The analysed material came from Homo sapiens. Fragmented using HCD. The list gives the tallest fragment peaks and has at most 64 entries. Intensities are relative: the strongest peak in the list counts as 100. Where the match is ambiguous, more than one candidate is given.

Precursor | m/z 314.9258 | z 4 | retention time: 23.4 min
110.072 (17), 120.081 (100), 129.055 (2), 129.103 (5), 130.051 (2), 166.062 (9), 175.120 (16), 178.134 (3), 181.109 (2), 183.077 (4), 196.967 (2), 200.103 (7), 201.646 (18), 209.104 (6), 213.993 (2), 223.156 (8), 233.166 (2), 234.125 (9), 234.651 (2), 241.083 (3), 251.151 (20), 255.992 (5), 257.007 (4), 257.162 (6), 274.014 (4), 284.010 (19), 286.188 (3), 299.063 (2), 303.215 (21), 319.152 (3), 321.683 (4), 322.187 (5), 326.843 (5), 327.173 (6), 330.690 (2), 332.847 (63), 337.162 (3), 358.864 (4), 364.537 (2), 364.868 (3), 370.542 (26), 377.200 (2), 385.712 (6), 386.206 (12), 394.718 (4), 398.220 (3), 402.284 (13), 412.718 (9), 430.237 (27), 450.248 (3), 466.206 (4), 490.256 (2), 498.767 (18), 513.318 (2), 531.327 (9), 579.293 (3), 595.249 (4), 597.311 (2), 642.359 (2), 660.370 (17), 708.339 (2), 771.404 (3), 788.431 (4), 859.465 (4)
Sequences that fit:
1) FLHAQEEVKR [near certain]
Modified residues: none | Elemental formula: C56H89N17O16 | Theoretical neutral mass: 1255.6673 Da | Error: +5.4 ppm | Matched intensity: 79% | From protein: 26S proteasome regulatory subunit 6B (PSMC4, P43686) | Protein positions: 72-81 | Species: Homo sapiens | Observed mass: 1255.674 Da | Stretches of unproven order: none
Peak labels:
110.072 17 immonium H
120.081 100 immonium F
129.055 2 unknown
129.103 5 unknown
130.051 2 unknown
166.062 9 unknown
175.120 16 y1
178.134 3 unknown
181.109 2 internal-HA-28
183.077 4 unknown
196.967 2 unknown
200.103 7 internal-AQ
201.646 18 y3^2+
209.104 6 internal-HA
213.993 2 unknown
223.156 8 internal-LH-28
233.166 2 a2
234.125 9 unknown
234.651 2 unknown
241.083 3 unknown
251.151 20 internal-LH
255.992 5 unknown
257.007 4 unknown
257.162 6 y4-18^2+
274.014 4 unknown
284.010 19 unknown
286.188 3 y2-17
299.063 2 unknown
303.215 21 y2
319.152 3 unknown
321.683 4 y5-18^2+
322.187 5 internal-LHA
326.843 5 unknown
327.173 6 unknown
330.690 2 y5^2+
332.847 63 y8^3+
337.162 3 internal-HAQ
358.864 4 unknown
364.537 2 unknown
364.868 3 unknown
370.542 26 y9^3+
377.200 2 unknown
385.712 6 y6-18^2+
386.206 12 y6-17^2+
394.718 4 y6^2+
398.220 3 b3
402.284 13 y3
412.718 9 unknown
430.237 27 y7^2+
450.248 3 internal-LHAQ
466.206 4 internal-HAQE
490.256 2 y8-17^2+
498.767 18 y8^2+
513.318 2 y4-18
531.327 9 y4
579.293 3 unknown
595.249 4 unknown
597.311 2 b5
642.359 2 y5-18
660.370 17 y5
708.339 2 unknown
771.404 3 y6-17
788.431 4 y6
859.465 4 y7